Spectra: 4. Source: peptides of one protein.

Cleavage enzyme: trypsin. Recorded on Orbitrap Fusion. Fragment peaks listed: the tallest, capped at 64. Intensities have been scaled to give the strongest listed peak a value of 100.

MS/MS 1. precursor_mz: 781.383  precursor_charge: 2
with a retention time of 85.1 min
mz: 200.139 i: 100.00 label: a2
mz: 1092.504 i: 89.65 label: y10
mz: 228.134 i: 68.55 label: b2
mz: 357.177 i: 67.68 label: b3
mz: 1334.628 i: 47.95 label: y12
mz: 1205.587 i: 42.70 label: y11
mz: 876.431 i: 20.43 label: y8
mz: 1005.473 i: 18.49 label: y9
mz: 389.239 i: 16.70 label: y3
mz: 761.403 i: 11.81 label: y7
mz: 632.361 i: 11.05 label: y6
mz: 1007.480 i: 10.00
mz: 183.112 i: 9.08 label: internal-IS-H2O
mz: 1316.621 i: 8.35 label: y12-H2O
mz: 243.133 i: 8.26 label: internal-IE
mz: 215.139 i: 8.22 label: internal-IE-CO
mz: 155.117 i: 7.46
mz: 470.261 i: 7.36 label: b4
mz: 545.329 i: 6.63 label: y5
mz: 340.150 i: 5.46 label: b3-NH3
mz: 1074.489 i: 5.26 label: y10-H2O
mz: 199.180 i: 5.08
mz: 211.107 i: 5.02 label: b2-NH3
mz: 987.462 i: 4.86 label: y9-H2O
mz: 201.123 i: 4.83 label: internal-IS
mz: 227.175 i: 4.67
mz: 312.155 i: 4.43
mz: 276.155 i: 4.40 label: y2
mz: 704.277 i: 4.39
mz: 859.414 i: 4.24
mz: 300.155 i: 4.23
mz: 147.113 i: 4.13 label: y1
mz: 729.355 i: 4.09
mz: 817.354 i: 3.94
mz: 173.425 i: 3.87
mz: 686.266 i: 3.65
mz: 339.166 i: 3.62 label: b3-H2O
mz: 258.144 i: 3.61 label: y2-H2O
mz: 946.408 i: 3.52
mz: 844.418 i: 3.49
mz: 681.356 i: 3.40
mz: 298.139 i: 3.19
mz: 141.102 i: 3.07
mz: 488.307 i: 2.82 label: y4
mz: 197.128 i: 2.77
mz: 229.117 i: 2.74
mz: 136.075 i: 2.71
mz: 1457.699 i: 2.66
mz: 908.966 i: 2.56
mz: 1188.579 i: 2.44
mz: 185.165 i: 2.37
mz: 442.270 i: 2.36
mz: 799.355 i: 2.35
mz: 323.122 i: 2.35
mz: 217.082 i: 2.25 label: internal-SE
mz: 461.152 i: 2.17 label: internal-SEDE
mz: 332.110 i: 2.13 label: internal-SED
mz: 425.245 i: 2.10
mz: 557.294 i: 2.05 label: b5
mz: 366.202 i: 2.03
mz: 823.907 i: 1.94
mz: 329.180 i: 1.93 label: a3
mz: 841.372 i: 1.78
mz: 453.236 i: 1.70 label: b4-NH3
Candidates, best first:
1. NIEISEDESGVLEK (0.99)

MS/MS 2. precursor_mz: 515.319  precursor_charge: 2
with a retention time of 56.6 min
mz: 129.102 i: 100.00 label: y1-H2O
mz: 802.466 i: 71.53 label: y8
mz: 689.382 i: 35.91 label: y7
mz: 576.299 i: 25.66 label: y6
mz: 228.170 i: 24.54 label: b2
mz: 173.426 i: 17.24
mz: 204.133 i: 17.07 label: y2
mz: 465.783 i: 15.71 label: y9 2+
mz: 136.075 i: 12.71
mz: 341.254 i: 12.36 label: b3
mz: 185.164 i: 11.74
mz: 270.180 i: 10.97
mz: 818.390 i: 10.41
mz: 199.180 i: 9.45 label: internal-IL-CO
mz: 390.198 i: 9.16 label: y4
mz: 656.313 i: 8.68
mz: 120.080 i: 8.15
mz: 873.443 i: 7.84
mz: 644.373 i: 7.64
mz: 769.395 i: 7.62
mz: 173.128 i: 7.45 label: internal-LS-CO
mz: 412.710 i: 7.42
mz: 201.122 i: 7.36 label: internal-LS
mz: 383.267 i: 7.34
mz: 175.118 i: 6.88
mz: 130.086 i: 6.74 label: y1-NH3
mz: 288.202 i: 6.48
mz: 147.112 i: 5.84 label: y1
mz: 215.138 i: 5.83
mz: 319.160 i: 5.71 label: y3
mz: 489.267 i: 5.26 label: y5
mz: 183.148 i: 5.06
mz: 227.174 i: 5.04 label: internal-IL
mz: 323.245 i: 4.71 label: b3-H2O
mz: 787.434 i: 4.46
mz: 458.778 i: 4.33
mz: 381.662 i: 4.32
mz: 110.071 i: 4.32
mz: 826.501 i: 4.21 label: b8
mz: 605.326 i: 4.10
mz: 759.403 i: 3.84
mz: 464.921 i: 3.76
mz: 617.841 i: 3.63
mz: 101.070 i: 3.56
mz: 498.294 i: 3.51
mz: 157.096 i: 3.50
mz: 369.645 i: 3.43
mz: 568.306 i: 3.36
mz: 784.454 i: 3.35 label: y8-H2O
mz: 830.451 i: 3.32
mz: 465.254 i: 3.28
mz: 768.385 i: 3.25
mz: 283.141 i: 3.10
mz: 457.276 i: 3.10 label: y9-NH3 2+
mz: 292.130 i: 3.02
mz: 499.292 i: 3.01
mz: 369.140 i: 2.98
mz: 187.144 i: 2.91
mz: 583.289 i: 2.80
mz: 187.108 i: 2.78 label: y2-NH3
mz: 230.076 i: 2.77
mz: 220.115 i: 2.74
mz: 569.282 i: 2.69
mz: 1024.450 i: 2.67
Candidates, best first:
1. VKILSVADGK (0.99)

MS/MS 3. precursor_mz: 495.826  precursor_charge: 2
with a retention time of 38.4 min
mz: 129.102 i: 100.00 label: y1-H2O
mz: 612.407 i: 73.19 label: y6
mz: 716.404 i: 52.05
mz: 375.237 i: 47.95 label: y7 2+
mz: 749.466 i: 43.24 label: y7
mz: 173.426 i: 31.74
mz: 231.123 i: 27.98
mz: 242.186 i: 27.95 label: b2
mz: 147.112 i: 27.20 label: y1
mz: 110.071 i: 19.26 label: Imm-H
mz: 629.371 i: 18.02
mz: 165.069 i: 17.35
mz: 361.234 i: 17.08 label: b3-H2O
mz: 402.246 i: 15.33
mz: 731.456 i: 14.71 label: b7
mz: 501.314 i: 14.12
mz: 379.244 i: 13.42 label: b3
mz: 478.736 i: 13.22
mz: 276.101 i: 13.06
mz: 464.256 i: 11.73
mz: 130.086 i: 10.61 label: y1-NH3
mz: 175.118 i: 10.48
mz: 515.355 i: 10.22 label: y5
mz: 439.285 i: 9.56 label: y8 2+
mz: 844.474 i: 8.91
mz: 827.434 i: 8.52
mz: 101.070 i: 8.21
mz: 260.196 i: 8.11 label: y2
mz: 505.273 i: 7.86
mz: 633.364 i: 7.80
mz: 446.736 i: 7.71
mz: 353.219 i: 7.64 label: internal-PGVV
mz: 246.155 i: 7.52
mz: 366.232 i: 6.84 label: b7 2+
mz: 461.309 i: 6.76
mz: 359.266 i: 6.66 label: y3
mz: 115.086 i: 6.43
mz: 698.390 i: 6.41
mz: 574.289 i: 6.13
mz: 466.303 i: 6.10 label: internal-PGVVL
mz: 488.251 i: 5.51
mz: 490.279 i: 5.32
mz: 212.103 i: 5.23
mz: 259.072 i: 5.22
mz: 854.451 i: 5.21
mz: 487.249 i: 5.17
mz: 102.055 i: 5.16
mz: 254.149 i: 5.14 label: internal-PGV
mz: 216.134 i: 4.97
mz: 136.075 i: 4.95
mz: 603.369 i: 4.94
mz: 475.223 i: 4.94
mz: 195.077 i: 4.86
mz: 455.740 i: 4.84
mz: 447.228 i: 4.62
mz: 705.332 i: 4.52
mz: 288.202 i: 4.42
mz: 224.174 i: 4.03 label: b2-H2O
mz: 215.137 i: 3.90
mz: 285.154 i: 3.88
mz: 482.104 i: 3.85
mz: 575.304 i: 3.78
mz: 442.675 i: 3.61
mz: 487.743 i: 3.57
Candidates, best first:
1. IKHPGVVLK (0.99)
Another precursor seems to contribute: M[Oxidation]QSQVNLR, charge 2, m/z 496.25; its peaks: 175.12 -> y1 | 276.10 -> b2 | 288.20 -> y2 | 402.25 -> y3 | 501.31 -> y4 | 629.37 -> y5 | 716.40 -> y6

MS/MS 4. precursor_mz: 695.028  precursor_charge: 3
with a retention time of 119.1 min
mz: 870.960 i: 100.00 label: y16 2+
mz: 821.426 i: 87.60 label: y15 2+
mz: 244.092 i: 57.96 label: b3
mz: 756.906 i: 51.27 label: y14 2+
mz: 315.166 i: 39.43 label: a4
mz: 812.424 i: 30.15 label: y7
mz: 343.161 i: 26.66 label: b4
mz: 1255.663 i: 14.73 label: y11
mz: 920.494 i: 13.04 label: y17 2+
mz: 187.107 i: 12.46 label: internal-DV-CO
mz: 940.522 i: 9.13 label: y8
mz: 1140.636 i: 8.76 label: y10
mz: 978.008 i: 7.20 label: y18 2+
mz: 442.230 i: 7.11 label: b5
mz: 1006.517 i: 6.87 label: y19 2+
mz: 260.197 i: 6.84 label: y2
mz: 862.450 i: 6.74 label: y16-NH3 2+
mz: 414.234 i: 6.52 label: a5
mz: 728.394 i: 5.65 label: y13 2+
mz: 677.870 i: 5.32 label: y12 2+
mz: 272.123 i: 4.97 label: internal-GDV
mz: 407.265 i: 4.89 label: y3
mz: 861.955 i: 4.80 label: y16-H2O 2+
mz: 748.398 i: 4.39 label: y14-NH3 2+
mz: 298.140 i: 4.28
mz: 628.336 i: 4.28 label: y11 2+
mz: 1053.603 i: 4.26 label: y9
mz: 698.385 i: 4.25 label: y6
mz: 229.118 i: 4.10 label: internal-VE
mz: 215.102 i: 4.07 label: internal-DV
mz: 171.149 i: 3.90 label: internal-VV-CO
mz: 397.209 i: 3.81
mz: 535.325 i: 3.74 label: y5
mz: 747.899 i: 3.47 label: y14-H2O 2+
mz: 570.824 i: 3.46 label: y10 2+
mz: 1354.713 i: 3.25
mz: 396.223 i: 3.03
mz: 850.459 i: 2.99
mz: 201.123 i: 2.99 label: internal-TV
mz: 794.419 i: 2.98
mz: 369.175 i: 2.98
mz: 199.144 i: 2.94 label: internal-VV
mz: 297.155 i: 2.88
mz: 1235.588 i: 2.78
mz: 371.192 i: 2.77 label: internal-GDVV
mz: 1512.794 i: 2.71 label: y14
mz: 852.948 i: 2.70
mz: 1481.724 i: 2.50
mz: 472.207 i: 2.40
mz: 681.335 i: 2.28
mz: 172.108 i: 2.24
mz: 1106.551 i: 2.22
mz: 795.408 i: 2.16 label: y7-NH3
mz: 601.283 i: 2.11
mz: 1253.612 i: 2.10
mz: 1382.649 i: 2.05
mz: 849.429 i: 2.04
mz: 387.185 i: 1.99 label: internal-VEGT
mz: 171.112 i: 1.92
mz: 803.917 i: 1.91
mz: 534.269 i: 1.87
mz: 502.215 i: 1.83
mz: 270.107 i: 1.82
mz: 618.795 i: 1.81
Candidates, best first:
1. AGDVVEGTVDSLKNYGAFIK (0.99)

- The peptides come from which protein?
  S1 RNA binding domain protein (CLOSTASPAR_06517, C0DB62, [Clostridium] asparagiforme).

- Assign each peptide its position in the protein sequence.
  NIEISEDESGVLEK (45-58), AGDVVEGTVDSLKNYGAFIK (155-174), IKHPGVVLK (193-201), VKILSVADGK (208-217).

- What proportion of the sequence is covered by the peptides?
  53 of 259 amino acid residues (20%).